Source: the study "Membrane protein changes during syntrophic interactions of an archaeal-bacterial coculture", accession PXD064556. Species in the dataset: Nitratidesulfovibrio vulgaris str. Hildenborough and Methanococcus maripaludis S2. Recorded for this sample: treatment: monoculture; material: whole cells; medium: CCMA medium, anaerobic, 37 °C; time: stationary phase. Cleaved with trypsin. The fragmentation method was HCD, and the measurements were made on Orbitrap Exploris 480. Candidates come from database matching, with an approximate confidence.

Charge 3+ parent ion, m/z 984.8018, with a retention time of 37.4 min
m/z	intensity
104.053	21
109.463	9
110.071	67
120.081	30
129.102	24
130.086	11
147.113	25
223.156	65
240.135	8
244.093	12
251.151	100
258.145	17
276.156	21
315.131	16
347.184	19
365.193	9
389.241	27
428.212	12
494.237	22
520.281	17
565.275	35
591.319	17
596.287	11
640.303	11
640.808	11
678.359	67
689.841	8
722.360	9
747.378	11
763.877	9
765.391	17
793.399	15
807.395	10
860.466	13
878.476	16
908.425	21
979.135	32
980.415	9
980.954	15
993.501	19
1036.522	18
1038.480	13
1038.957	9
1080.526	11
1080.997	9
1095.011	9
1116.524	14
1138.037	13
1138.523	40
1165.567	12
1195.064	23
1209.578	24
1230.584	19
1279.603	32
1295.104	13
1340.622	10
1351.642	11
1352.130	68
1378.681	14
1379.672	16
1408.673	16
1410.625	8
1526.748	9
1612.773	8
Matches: {"HLNEAISIDSEMSFVNEKDAMAMLEK": "99%"}
Chemical formula: C125H202N32O44S3; Error: +4.1 ppm; Matched intensity: 71%; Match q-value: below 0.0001
Peak annotations: {"y_1": 147.113, "y_2": 276.156, "y_3": 389.241, "y_4": 520.281, "y_5": 591.319, "y_6": 722.360, "y_7": 793.399, "y_8": 908.425, "y_9": 1036.522, "y_10": 1165.567, "y_11": 1279.603, "y_11²⁺": 640.303, "y_12": 1378.681, "y_12²⁺": 689.841, "y_14": 1612.773, "b_2": 251.151, "b_3": 365.193, "b_4": 494.237, "b_5": 565.275, "b_6": 678.359, "b_7": 765.391, "b_8": 878.476, "b_9": 993.501, "b_10": 1080.526, "b_11": 1209.578, "b_12": 1340.622, "y_1-H2O": 129.102, "y_1-NH3": 130.086, "y_2-H2O": 258.145, "b_3-H2O": 347.184, "b_7-H2O": 747.378, "b_8-H2O": 860.466, "b_11-H2O²⁺": 596.287, "b_13-NH3": 1410.625, "a_2": 223.156, "internal-NE": 244.093, "internal-NEA": 315.131, "internal-LNEA": 428.212, "imm. M": 104.053, "imm. H": 110.071, "imm. F": 120.081, "y_11²⁺ iso1": 640.808}